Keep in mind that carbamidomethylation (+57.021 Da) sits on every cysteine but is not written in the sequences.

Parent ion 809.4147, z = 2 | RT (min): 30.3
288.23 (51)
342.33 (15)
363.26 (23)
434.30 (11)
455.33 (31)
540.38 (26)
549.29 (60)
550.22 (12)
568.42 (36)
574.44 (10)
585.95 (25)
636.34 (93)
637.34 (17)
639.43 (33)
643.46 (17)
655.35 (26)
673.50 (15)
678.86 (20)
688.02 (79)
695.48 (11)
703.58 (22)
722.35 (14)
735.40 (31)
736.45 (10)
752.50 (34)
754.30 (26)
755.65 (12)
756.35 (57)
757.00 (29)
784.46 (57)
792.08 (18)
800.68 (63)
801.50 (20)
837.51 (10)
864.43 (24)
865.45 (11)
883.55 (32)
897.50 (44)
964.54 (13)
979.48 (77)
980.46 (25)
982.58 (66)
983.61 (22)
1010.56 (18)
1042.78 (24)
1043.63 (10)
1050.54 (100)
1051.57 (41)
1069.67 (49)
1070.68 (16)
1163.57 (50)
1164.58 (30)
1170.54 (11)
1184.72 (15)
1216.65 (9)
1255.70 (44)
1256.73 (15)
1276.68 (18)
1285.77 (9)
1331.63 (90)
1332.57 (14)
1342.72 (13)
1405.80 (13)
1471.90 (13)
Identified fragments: 363.26 is y3 +SEK, 434.30 is y4 +A, 549.29 is y5 +D, 636.34 is y6 +S, 735.40 is y7 +V, 864.43 is y8 +E, 979.48 is y9 +D, 1050.54 is y10 +A, 1163.57 is y11 +I, 1276.68 is y12 +I, 1405.80 is y13 +E, 703.58 is y13++, 342.33 is b3 +LVE, 455.33 is b4 +I, 568.42 is b5 +I, 639.43 is b6 +A, 883.55 is b8 +DE, 982.58 is b9 +V, 1069.67 is b10 +S, 1184.72 is b11 +D, 1255.70 is b12 +A, 1342.72 is b13 +S, 1471.90 is b14 +E, 964.54 is b9-H2O, 540.38 is a5, 800.68 is prec-H2O++, 550.22 is y5 M+1, 637.34 is y6 M+1, 865.45 is y8 M+1, 980.46 is y9 M+1, 983.61 is b9 M+1, 1051.57 is y10 M+1, 1070.68 is b10 M+1, 1164.58 is y11 M+1, 1256.73 is b12 M+1
Peptide matches:
1) LVEIIADEVSDASEK	99%
Modifications: none | Chemical formula: C69H116N16O28 | Calculated mass: 1616.8145 Da | Share of listed intensity explained: 60% | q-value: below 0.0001 | Precursor neutral mass: 1616.815 Da

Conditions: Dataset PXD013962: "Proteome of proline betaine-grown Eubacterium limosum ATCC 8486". The material is from Eubacterium limosum. The proteins underwent trypsin digestion. MS instrument: Orbitrap Fusion. Fragments were measured at unit resolution, so match them within 0.5 m/z.